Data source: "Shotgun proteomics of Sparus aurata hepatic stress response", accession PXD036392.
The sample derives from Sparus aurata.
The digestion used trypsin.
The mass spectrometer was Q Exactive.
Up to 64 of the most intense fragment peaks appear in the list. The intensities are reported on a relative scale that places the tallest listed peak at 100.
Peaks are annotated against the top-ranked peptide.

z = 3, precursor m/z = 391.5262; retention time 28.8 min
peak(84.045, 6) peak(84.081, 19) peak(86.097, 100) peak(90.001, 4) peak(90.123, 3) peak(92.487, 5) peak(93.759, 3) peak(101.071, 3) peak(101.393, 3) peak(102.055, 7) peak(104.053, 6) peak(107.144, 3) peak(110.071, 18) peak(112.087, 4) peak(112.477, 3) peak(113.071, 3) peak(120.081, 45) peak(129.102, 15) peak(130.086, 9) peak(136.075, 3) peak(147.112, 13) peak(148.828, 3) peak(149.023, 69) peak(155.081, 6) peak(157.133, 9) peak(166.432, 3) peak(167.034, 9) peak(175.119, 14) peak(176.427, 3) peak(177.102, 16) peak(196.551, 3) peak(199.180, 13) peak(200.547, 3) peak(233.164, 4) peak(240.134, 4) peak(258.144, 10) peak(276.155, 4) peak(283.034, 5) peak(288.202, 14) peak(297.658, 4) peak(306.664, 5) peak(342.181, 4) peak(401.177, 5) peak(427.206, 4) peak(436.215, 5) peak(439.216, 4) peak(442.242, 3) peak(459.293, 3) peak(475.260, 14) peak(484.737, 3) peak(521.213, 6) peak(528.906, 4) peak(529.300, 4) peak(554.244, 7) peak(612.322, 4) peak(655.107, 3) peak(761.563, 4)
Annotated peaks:
y1: 175.119
y5: 475.260
y6: 612.322
y6++: 306.664
y7++: 342.181
y9++: 436.215
y10++: 484.737
y6-H2O++: 297.658
y9-H2O++: 427.206
a2: 177.102
Imm-M: 104.053
Imm-H: 110.071
Imm-R-NH3: 112.087
Imm-F: 120.081
Possible identities: {"GFPGMAHTGAAR": "99%"}
Calculated monoisotopic mass: 1171.5557 Da; Precursor error: +0.9 ppm; Explained intensity: 26%; Bond coverage: 6 of 11; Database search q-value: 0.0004; Protein: Peroxisomal trans-2-enoyl-CoA reductase (PECR, A0A671YLE6); Position in protein: 160-171; Organism: Sparus aurata; Residues the ladder does not order: G1-F2, G4-M5, T8-A11